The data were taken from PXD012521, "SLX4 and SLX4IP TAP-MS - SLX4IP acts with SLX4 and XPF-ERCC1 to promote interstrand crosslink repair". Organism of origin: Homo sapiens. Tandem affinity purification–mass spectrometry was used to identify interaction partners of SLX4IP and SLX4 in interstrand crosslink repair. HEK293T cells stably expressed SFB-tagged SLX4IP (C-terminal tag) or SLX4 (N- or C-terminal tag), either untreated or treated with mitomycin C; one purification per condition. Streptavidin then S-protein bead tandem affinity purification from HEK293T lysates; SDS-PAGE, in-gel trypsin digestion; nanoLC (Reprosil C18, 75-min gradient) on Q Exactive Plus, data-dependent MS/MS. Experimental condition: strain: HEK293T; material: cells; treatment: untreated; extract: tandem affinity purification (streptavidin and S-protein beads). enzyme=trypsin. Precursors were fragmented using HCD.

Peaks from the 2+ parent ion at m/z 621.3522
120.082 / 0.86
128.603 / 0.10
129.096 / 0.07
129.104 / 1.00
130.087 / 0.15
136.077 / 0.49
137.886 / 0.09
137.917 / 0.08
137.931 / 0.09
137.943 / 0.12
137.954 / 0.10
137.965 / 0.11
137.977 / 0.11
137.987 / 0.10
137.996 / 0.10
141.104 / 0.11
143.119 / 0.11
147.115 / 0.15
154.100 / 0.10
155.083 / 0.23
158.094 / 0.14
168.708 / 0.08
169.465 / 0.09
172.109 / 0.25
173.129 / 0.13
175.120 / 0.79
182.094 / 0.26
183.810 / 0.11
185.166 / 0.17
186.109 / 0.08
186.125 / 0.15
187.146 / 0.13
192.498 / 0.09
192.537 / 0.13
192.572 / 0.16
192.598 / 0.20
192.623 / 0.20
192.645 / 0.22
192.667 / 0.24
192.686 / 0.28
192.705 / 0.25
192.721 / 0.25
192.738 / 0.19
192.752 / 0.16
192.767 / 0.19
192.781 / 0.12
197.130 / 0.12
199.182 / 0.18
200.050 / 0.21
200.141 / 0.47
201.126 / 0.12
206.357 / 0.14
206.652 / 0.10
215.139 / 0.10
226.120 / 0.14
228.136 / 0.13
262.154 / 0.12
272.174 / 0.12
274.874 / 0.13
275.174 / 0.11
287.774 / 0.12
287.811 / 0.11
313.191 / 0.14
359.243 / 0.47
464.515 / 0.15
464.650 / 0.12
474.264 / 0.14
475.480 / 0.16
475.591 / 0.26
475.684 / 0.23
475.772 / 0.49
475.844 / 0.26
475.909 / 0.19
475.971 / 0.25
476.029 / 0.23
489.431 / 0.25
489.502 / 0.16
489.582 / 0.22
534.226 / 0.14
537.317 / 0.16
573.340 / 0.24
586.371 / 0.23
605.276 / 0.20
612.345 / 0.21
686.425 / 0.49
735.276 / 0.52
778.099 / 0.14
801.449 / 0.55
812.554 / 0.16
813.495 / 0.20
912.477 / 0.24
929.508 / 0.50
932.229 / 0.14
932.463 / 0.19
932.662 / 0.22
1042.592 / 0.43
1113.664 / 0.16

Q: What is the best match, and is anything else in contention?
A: QALQDLVDLAR (high)

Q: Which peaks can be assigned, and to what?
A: y1 175.12, y7 801.45, y8 929.51, y6 686.43, y3 359.24, y9 1042.59, b2-H2O 182.09, a2 172.11, y5 573.34, y8-NH3 912.48, precursor-H2O++ 612.35, y1-NH3 158.09, y4 474.26, b3 313.19

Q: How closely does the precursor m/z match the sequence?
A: The calculated m/z comes out at 621.3461, for an error of +9.9 ppm.